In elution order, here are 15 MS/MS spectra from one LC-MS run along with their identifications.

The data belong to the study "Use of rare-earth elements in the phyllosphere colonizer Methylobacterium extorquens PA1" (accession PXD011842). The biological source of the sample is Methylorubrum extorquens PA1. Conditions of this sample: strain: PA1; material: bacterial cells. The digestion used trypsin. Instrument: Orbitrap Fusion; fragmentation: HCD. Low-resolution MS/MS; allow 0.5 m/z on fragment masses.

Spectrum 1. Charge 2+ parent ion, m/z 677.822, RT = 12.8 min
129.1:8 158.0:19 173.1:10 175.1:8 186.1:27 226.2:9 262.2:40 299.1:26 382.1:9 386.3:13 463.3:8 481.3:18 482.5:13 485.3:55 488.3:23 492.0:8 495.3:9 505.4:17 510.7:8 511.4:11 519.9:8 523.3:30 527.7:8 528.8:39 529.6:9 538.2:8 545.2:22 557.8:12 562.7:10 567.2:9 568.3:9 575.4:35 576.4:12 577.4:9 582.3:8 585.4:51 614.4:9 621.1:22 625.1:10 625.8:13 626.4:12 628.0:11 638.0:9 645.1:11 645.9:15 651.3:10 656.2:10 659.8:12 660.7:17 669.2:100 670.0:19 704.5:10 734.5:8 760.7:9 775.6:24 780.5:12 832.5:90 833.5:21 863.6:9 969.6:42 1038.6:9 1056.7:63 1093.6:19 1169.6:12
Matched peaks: y1 +R at 175.1, y2 +S at 262.2, y4 +PE at 488.3, y5 +S at 575.4, y6 +E at 704.5, y7 +A at 775.6, y8 +G at 832.5, y9 +H at 969.6, y9(2+) at 485.3, y10 +S at 1056.7, y10(2+) at 528.8, y11 +L at 1169.6, y11(2+) at 585.4, y12(2+) +A at 621.1, b2 +NA at 186.1, b3 +L at 299.1, b4 +S at 386.3, b5 +H at 523.3, b7 +GA at 651.3, b8 +E at 780.5, b11 +SPE at 1093.6, y10-18 at 1038.6, y10-18(2+) at 519.9, b5-18 at 505.4, a5 at 495.3, precursor-18(2+) at 669.2, y5 13C at 576.4, y8 13C at 833.5
What it could be:
- NALSHGAESPESR (confident, 99%)
Explained intensity: 67%
Cleavages seen: 11 of 12

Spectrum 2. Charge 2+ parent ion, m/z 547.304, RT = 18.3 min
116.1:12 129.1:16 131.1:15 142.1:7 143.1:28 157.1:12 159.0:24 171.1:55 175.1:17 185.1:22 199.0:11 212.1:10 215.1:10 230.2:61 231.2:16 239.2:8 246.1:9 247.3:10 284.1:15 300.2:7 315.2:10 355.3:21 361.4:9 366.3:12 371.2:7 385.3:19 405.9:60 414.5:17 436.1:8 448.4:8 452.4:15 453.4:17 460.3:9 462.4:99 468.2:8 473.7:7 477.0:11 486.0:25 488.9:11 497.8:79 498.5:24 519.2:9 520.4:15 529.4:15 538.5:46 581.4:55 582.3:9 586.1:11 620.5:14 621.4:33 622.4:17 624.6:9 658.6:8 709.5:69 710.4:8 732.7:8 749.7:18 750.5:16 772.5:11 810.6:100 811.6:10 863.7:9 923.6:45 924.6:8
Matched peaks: y1 +R at 175.1, y3 +NY at 452.4, y4 +E at 581.4, y5 +K at 709.5, y5(2+) at 355.3, y6 +T at 810.6, y6(2+) at 405.9, y7 +L at 923.6, y7(2+) at 462.4, y8(2+) +A at 497.8, b2 +VA at 171.1, b3 +L at 284.1, b4 +T at 385.3, y1-18 at 157.1, a2 at 143.1, precursor-18(2+) at 538.5, y4 13C at 582.3, y5 13C at 710.4, y6 13C at 811.6, y7 13C at 924.6
What it could be:
- VALTKENYR (confident, 99%)
Explained intensity: 56%
Cleavages seen: 7 of 8

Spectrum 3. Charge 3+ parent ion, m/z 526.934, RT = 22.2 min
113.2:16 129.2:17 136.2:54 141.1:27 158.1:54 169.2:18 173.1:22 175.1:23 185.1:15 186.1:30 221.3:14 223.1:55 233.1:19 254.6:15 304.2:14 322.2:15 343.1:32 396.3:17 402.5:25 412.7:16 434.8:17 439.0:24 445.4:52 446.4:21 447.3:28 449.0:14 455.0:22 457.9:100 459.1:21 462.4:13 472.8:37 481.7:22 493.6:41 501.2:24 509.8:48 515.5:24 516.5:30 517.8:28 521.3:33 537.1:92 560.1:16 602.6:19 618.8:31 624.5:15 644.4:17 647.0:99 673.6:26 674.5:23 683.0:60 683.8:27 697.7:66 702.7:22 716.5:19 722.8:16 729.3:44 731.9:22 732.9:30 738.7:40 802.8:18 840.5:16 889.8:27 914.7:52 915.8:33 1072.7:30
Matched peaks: y1 +R at 175.1, y8 at 914.7, y8(2+) at 457.9, y9(2+) +A at 493.6, y10 +S at 1072.7, y10(2+) at 537.1, y11(2+) +Y at 618.8, y12(2+) +G at 647.0, y13(2+) +T at 697.7, y14(2+) +A at 732.9, b2 +NA at 186.1, b2-17 at 169.2, a2 at 158.1, y6 or b14(2+) at 702.7, precursor-18(3+) at 521.3, imm Y at 136.2, y8 13C at 915.8
What it could be:
- NATGYSAPDQKVTAR (confident, 99%)
Explained intensity: 41%
Cleavages seen: 8 of 14

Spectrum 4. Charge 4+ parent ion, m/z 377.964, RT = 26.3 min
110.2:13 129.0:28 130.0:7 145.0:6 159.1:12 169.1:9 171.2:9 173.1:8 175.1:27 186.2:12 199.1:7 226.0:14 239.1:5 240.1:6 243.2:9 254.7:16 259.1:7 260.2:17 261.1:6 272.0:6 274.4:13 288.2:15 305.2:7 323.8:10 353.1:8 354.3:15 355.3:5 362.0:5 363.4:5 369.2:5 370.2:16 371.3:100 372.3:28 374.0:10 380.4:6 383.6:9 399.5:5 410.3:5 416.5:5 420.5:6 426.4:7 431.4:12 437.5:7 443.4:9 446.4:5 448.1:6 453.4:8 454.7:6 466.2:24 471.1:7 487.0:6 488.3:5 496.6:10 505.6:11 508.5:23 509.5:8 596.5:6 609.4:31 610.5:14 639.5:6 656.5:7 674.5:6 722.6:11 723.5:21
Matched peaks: y1 +R at 175.1, y2 +V at 274.4, y3 +P at 371.3, y3(2+) at 186.2, y4 +H at 508.5, y4(2+) at 254.7, y5 +T at 609.4, y6 +I at 722.6, y6(2+) at 362.0, y8(2+) +TW at 505.6, y12(3+) at 466.2, y3-17 or b4-18 at 354.3, imm H at 110.2, imm W at 159.1, y4 13C at 509.5, y5 13C at 610.5
What it could be:
- ISGNKTWITHPVR (confident, 99%)
Explained intensity: 44%
Cleavages seen: 8 of 12

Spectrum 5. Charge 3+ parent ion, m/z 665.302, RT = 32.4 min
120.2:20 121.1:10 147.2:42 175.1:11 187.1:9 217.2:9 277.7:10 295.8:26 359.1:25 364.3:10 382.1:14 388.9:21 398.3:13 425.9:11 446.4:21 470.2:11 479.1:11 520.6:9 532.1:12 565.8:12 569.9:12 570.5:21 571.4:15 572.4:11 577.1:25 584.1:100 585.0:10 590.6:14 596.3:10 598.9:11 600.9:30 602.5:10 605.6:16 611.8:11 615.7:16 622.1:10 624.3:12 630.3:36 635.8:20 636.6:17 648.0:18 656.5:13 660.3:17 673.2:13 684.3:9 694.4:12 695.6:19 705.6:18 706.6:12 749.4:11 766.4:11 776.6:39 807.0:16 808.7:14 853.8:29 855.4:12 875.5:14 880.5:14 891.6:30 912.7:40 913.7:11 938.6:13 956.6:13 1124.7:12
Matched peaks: y1 +R at 175.1, y5 at 590.6, y6 +D at 705.6, y7 +A at 776.6, y7(2+) at 388.9, y8 +D at 891.6, y8(2+) at 446.4, y10(2+) +TF at 570.5, y12(2+) +TA at 656.5, y14(2+) +AD at 749.4, y15(2+) +D at 807.0, y16(2+) +H at 875.5, y16(3+) at 584.1, b8 at 855.4, b9 +T at 956.6, b9(2+) at 479.1, b3-18 at 364.3, b7-18 at 766.4, b11-18(2+) at 600.9, imm F at 120.2
What it could be:
- MIHDADTATFDADAESKR (confident, 99%)
Explained intensity: 39%
Cleavages seen: 11 of 17
Protein match: Uncharacterized protein (BK022_26155, A0A1S1P0F2)

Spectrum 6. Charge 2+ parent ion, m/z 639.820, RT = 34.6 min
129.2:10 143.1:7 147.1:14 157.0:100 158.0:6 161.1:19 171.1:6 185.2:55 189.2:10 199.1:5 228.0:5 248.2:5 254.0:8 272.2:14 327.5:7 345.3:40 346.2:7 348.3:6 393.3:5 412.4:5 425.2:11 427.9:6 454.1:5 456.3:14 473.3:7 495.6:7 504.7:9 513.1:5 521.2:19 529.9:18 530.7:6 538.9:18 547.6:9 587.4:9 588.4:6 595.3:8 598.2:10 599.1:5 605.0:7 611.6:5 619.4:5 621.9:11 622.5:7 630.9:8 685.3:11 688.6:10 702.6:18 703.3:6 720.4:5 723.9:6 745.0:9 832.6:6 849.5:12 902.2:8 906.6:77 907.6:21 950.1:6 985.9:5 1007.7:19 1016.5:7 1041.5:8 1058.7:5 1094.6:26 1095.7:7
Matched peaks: y1 +K at 147.1, y2 +T at 248.2, y3 +P at 345.3, y4 +Q at 473.3, y5 +D at 588.4, y6 +N at 702.6, y7 +F at 849.5, y7(2+) at 425.2, y8 +G at 906.6, y9 +T at 1007.7, y9(2+) at 504.7, y10 +S at 1094.6, b2 +AL at 185.2, b3 +S at 272.2, y1-18 at 129.2, y4-17 at 456.3, y10-18(2+) at 538.9, b5-18 at 412.4, precursor-18(2+) at 630.9, y8 13C at 907.6, y10 13C at 1095.7
What it could be:
- ALSTGFNDQPTK (confident, 99%)
Explained intensity: 48%
Cleavages seen: 10 of 11

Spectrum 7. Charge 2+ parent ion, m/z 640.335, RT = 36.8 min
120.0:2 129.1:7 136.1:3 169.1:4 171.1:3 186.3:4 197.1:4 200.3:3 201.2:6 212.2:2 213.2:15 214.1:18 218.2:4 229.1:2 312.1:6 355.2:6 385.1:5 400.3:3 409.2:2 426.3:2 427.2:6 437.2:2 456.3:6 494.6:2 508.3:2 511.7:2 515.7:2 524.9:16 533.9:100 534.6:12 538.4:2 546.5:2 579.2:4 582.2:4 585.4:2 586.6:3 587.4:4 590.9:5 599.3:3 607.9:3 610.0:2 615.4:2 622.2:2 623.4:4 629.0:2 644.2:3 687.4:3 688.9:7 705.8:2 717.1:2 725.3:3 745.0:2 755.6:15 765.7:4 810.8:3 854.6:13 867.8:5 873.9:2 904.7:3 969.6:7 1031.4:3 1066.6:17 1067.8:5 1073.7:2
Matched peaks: y2 +AK at 218.2, y3 +H at 355.2, y4 +T at 456.3, y7 +DAL at 755.6, y8 +V at 854.6, y9 +D at 969.6, y10 +P at 1066.6, y10(2+) at 533.9, b2 +VN at 214.1, b4 +PD at 426.3, y1-18 at 129.1, y2-18 at 200.3, y2-17 at 201.2, y10-18(2+) at 524.9, b2-17 at 197.1, b4-17 at 409.2, b5-17 at 508.3, a2 at 186.3, y10 13C at 1067.8
What it could be:
- VNPDVDALTHAK (confident, 99%)
Explained intensity: 59%
Cleavages seen: 7 of 11
Protein match: Diaminopimelate decarboxylase (lysA, A0A1S1NZ40)

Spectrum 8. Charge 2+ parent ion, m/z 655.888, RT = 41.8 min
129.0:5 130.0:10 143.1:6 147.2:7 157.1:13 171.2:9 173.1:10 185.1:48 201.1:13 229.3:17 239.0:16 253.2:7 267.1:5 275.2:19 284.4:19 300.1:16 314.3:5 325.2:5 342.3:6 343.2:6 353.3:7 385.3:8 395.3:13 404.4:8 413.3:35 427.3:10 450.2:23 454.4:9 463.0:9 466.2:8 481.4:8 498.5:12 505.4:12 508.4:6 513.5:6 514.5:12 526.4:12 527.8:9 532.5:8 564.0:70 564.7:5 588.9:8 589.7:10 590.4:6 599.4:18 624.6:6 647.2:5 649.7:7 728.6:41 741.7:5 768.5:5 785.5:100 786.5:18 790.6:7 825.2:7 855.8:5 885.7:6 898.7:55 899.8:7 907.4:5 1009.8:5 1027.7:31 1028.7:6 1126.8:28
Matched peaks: y1 +K at 147.2, y2 +K at 275.2, y3 +E at 404.4, y4 +Q at 532.5, y6 +PV at 728.6, y7 +G at 785.5, y8 +L at 898.7, y8(2+) at 450.2, y9 +E at 1027.7, y10 +V at 1126.8, y10(2+) at 564.0, y11(2+) +A at 599.4, b2 +LA at 185.1, b3 +V at 284.4, b4 +E at 413.3, b5 +L at 526.4, y7-17 at 768.5, y9-18 at 1009.8, b4-18 at 395.3, b5-18 at 508.4, a2 at 157.1, a4 at 385.3, a5 at 498.5, y9(2+) or y4-18 at 514.5, precursor-18(2+) at 647.2, y7 13C at 786.5, y8 13C at 899.8, y9 13C at 1028.7
What it could be:
- LAVELGPVQEKK (confident, 99%)
Explained intensity: 69%
Cleavages seen: 10 of 11

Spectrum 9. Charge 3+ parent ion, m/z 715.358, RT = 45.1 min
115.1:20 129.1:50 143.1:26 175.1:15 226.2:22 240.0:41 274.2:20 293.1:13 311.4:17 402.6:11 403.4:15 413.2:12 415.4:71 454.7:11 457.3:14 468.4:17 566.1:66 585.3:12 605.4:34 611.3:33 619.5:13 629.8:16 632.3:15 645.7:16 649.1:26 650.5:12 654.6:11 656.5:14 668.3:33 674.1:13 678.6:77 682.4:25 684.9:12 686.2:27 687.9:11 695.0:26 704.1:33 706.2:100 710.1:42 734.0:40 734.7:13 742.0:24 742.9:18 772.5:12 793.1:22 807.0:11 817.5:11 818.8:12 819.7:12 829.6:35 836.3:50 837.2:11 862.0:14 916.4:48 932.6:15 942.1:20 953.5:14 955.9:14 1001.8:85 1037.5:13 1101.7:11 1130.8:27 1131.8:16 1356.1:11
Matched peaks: y8 at 829.6, y8(2+) at 415.4, y11 +PGF at 1130.8, y11(2+) at 566.1, y12(2+) +K at 629.8, y13(2+) +P at 678.6, y15(2+) +WE at 836.3, y16(2+) +C[+57.0215] at 916.4, y16(3+) at 611.3, y18(2+) +GN at 1001.8, y18(3+) at 668.3, b2 +AA at 143.1, b18(2+) at 955.9, y1-18 at 129.1, y3-17 at 274.2, a2 at 115.1, b5-17 or y5-18 at 457.3, y11 13C at 1131.8
What it could be:
- AAGNC[+57.0215]WEPKPGFPEKIAGSK (fairly confident, 90%)
Explained intensity: 44%
Cleavages seen: 8 of 19

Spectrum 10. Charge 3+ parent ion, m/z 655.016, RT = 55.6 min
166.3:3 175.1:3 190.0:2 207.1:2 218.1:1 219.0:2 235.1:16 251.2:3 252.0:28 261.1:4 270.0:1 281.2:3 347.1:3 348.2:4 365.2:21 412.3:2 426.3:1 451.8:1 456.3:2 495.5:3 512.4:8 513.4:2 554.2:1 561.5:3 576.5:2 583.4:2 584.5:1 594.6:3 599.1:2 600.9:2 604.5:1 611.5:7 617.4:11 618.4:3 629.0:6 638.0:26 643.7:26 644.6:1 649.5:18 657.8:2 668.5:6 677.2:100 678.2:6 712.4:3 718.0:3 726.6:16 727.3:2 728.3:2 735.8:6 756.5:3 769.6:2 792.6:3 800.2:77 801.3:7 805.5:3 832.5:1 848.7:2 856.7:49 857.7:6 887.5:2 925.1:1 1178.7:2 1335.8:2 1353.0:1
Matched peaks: y1 +R at 175.1, y4 +RVM at 561.5, y4(2+) at 281.2, y12(2+) at 677.2, y13(2+) +V at 726.6, y14(2+) +F at 800.2, y15(2+) +L at 856.7, y16(3+) +H at 617.4, b2 +NH at 252.0, b3 +L at 365.2, b4 +F at 512.4, b5 +V at 611.5, y6-17 at 756.5, b2-17 at 235.1, b3-18 at 347.1, b3-17 at 348.2, precursor-18(3+) at 649.5, b4 13C at 513.4
What it could be:
- NHLFVPGPTNIPDRVMR (confident, 99%)
Explained intensity: 69%
Cleavages seen: 7 of 16
Protein match: Serine--glyoxylate aminotransferase (KEC54_10185, A0AAX3WMZ9)

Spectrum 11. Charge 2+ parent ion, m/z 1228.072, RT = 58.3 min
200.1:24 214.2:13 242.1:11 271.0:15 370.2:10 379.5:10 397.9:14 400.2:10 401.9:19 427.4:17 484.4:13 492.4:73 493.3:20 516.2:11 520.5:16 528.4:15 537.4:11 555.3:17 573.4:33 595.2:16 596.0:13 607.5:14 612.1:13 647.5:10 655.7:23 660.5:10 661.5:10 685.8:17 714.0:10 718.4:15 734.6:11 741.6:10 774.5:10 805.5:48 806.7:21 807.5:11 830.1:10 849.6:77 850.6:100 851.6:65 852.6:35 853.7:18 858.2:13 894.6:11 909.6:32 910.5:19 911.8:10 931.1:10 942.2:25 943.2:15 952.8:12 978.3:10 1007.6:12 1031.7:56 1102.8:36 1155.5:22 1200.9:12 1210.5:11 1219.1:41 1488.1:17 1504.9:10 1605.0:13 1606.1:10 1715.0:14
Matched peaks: y4 at 492.4, y5 +D at 607.5, y7 +PT at 805.5, y9 +PE at 1031.7, y10 +A at 1102.8, y16 at 1715.0, y16(2+) at 858.2, y18(2+) +PA at 942.2, b2 +AQ at 200.1, b7 at 573.4, b9 +PA at 741.6, y2-18 at 214.2, b6-18 at 484.4, b7-18 at 555.3, y14 or b17-17 at 1504.9, precursor-18(2+) at 1219.1, y4 13C at 493.3, y7 13C at 806.7
What it could be:
- AQAGSSAPAPLSEADAPEPTDPYGR (fairly confident, 90%)
Explained intensity: 36%
Cleavages seen: 8 of 24
Protein match: NAD-dependent dehydratase (BK022_27815, A0A1S1NDH3)

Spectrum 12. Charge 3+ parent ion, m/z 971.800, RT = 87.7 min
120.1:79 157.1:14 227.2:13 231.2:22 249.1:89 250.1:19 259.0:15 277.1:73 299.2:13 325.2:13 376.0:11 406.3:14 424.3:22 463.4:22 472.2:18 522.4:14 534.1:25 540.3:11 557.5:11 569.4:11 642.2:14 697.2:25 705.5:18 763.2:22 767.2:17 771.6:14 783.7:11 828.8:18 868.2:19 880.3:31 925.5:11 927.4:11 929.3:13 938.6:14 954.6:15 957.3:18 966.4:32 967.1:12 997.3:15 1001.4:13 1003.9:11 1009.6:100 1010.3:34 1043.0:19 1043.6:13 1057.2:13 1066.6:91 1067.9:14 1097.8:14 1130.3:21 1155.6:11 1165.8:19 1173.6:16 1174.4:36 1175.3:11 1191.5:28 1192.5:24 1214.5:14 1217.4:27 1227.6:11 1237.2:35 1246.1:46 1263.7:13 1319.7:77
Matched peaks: y9 at 1066.6, y9(2+) at 534.1, y12(2+) +QTN at 705.5, y13(2+) +D at 763.2, y14(2+) +M at 828.8, y17(2+) +SQF at 1009.6, y19(2+) +QL at 1130.3, y20(2+) +S at 1173.6, y21(2+) +S at 1217.4, y22(2+) +G at 1246.1, b2 +EF at 277.1, b3 +F at 424.3, y1-18 at 157.1, y11-18 at 1263.7, y18-18(2+) at 1057.2, b3-18 at 406.3, a2 at 249.1, imm F at 120.1
What it could be:
- EFFGSSQLSQFMDQTNPLSEVTHKR (confident, 99%)
Explained intensity: 45%
Cleavages seen: 10 of 24
Protein match: DNA-directed RNA polymerase subunit beta (rpoB, A9W8N8)

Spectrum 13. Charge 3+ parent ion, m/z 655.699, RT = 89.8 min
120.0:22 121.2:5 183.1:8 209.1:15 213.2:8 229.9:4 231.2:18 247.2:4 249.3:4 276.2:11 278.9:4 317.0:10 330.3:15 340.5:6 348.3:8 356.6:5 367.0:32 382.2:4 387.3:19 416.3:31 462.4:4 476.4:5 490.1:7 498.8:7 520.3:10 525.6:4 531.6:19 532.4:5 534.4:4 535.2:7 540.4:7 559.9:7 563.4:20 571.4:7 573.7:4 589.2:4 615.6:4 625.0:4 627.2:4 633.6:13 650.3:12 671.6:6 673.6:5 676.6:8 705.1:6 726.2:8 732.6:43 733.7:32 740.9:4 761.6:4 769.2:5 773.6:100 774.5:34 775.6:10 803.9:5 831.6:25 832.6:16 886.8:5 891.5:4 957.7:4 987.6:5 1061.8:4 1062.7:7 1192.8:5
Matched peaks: y2 +TR at 276.2, y4 +AE at 476.4, y5 +S at 563.4, y6 +I at 676.6, y7 +P at 773.6, y8 +L at 886.8, y9 +T at 987.6, b2 +HA at 209.1, b5 +PVD at 520.3, b6 +L at 633.6, b7 +V at 732.6, b7(2+) at 367.0, b8 +V at 831.6, b8(2+) at 416.3, b9(2+) +F at 490.1, b10(2+) +T at 540.4, b11 +L at 1192.8, b10-18 at 1061.8, b10-18(2+) at 531.6, imm F at 120.0, y7 13C at 774.5, b8 13C at 832.6
What it could be:
- HAPVDLVVFTLPISAETR (confident, 99%)
Explained intensity: 59%
Cleavages seen: 12 of 17

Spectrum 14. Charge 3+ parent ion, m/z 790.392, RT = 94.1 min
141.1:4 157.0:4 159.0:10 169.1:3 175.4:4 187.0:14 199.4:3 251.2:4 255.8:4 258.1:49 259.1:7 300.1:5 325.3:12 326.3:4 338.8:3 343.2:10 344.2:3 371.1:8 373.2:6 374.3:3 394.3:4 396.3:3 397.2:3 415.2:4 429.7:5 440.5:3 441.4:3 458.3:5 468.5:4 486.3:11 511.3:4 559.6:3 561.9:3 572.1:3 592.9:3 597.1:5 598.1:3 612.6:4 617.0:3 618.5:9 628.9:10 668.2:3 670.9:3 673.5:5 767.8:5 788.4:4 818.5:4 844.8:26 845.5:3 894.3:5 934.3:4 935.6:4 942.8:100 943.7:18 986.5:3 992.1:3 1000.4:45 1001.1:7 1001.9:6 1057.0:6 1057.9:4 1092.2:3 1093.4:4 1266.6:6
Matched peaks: y10(2+) at 617.0, y11(2+) +I at 673.5, y14(2+) +LND at 844.8, y16(2+) +PV at 942.8, y16(3+) at 628.9, y17(2+) +D at 1000.4, y19(2+) +AL at 1092.2, b2 +AD at 187.0, b3 +A at 258.1, b4 +L at 371.1, b2-18 at 169.1, a2 at 159.0, a4 at 343.2, b5 or y4-18 at 486.3, y5 or b12-17(2+) at 618.5
What it could be:
- ADALDPVLNDIDRDLDNSLER (confident, 99%)
Explained intensity: 58%
Cleavages seen: 7 of 20

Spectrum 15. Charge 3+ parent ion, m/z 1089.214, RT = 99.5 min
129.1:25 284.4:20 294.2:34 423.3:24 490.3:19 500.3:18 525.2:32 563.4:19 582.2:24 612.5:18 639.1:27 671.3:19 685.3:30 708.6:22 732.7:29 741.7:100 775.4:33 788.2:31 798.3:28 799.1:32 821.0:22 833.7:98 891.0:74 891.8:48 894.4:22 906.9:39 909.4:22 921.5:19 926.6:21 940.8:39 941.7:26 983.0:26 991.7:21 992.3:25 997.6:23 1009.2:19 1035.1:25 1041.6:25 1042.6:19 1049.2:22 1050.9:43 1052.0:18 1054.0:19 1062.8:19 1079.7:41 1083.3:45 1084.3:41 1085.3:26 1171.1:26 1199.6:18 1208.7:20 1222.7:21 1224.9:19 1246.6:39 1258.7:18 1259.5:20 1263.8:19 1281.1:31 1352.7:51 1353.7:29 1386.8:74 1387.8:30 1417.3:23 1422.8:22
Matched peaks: y2 +FK at 294.2, y3 +E at 423.3, y6 +DAV at 708.6, y8 +AD at 894.4, y9 +F at 1041.6, y12 +TDE at 1386.8, y22(2+) at 1246.6, y24(2+) +PD at 1352.7, b5 at 563.4, b7 +PD at 775.4, b12(2+) at 685.3, b13(2+) +I at 741.7, b14(2+) +I at 798.3, b15(2+) +A at 833.7, b16(2+) +D at 891.0, b17(2+) +V at 940.8, y1-18 at 129.1, precursor-18(3+) at 1083.3, y9 13C at 1042.6, y12 13C at 1387.8
What it could be:
- YGVDKPDLRNPLIIADVTDEFADDAVEFK (confident, 99%)
Explained intensity: 43%
Cleavages seen: 13 of 28
Protein match: Aspartate--tRNA(Asp/Asn) ligase (aspS, B7KN33)